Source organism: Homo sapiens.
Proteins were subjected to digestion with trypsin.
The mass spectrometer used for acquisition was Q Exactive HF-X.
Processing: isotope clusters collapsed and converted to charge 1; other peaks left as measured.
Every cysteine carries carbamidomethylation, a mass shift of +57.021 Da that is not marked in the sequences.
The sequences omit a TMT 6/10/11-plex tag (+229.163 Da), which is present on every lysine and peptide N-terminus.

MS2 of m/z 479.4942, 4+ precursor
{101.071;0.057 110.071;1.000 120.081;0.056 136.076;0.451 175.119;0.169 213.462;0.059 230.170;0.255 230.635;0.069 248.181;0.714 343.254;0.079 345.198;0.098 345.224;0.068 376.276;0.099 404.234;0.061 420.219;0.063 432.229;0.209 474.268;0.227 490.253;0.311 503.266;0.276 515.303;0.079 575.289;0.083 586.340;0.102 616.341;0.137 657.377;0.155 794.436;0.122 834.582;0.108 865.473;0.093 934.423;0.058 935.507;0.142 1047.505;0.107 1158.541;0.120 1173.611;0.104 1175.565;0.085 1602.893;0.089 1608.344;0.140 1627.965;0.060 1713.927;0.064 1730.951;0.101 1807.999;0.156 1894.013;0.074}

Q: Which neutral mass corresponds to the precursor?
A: 1913.948 Da = 4 × (m/z − 1.00728).

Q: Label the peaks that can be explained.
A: 175.119 y_1 +R | 230.635 y_3++ +RE | 575.289 y_4 +D | 934.423 y_7 +TEE | 1047.505 y_8 +L | 1175.565 y_9 +Q | 490.253 b_2 +ME | 1158.541 y_9-NH3 | 101.071 imm Q | 110.071 imm H | 230.170 cleaved tag

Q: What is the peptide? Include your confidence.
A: MELHQLTEEDRER
How sure: secure, 99%

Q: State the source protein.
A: Nesprin-2 (SYNE2, Q8WXH0), residues 1669 to 1681.

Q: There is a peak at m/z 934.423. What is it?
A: m/z 934.423 is assigned as y_7, that is, the last 7 residues (TEEDRER), charge 1+.

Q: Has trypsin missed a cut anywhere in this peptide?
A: The count is 1, after R11.